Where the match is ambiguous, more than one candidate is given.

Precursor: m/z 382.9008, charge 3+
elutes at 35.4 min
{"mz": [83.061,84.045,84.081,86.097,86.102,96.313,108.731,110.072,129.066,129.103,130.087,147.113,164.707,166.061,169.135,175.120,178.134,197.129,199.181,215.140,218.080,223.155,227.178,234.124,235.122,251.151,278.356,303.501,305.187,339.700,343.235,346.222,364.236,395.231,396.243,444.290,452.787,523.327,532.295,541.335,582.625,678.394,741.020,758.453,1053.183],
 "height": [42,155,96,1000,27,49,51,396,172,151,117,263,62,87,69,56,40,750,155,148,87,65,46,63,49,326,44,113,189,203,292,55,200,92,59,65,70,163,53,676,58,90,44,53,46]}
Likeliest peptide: EILLHPTPVK
Confidence: 99%
Also possible: none
Monoisotopic mass: 1145.6808 Da; Mass error: -0.2 ppm; Protein: tRNA (guanine(37)-N(1))-methyltransferase (CG32281, Q8IRE4); Residues: 90-99; Species: Drosophila melanogaster; Stretches of unproven order: E1-I2, P6-T7, P8-V9
Fragment ions:
147.113  y1
343.235  y3
541.335  y5
678.394  y6
339.700  y6(2+)
396.243  y7(2+)
452.787  y8(2+)
129.103  y1-H2O
130.087  y1-NH3
523.327  y5-H2O
215.140  a2
169.135  internal-PV-CO
197.129  internal-PV
199.181  internal-IL-CO
223.155  internal-LH-CO
227.178  internal-IL
235.122  internal-HP
251.151  internal-LH
364.236  internal-LLH
395.231  internal-PTPV
84.045  E-H2O immonium
84.081  K-NH3 immonium
86.097  L/I immonium
110.072  H immonium

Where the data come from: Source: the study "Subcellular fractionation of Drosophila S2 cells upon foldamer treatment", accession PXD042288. The sample was prepared from Drosophila melanogaster. Recorded for this sample: material: cultured cells; medium: Schneider's Drosophila medium; time: 48 h. Proteolysis: trypsin. Recorded with HCD fragmentation (instrument: Q Exactive HF).